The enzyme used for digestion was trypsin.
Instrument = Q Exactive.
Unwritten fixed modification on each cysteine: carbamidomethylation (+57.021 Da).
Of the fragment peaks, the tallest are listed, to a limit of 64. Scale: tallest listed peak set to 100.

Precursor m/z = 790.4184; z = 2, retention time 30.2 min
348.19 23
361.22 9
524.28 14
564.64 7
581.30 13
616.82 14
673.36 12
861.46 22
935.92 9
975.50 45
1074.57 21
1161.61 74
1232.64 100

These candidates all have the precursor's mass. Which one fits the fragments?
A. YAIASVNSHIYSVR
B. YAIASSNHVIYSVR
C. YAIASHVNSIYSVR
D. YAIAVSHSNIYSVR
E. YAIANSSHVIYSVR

A, namely YAIASVNSHIYSVR. Matching the b and y ions to the spectrum gives 11 for A, 9 for B, 9 for C, 9 for D and 8 for E.

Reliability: very high
Annotated peaks: 1232.64 = y11 | 1161.61 = y10 | 975.50 = y8 | 348.19 = b3 | 861.46 = y7 | 1074.57 = y9 | 616.82 = y11^2 | 524.28 = y4 | 581.30 = y10^2 | 673.36 = y12^2 | 361.22 = y3